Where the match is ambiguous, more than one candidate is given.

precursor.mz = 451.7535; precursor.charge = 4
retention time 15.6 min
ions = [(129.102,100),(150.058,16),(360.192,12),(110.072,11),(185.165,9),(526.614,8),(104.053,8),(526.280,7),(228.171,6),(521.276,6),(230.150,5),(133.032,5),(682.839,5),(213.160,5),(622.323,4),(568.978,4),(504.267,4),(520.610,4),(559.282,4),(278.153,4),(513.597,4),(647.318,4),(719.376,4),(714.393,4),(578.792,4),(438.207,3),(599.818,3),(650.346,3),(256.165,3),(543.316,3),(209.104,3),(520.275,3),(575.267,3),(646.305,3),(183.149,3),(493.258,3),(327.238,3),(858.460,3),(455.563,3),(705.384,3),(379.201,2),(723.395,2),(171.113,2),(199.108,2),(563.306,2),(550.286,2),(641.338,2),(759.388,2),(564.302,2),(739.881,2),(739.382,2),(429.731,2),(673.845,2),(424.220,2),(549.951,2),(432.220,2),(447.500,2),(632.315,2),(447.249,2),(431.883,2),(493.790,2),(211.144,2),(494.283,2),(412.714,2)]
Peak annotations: y1 150.058, y2 278.153, y3 379.201, y5 521.276, y6 622.323, y7 719.376, y7(2+) 360.192, y10(2+) 550.286, y11(2+) 578.792, y12(2+) 647.318, y12(3+) 431.883, y13(2+) 682.839, y13(3+) 455.563, y14(2+) 739.382, y14(3+) 493.258, y15(3+) 526.280, y16(3+) 568.978, b2 228.171, b3 327.238, b10(2+) 543.316, b2-NH3 211.144, precursor-H2O(4+) 447.249, precursor-NH3(4+) 447.500, internal HGKD 438.207, imm(M) 104.053, imm(H) 110.072, y12(3+) M+1 432.220, y15(3+) M+1 526.614, y14(2+) M+1 739.881
Best match: VKVIAHGKDHPTAATKM (0.99)
Chemical formula: C79H134N24O22S
Share of listed intensity explained: 40%
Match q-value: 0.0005
Protein match: Pyruvate carboxylase, mitochondrial (PC, P11498)
Location: 427-443
Measured neutral mass: 1802.985 Da
Termini: one end was not made by the enzyme
Residues whose order the peaks leave open: K8-H10

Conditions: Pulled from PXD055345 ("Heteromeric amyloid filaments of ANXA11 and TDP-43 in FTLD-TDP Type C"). Sample from Homo sapiens. Experimental condition: material: prefrontal cortex, sarkosyl-insoluble filament extract; clinical group: FTLD-TDP type C; extract: sarkosyl-insoluble, chymotrypsin digest; fraction: 1. The protein sample was treated with chymotrypsin for digestion. Spectra were recorded on Q Exactive Plus using HCD fragmentation.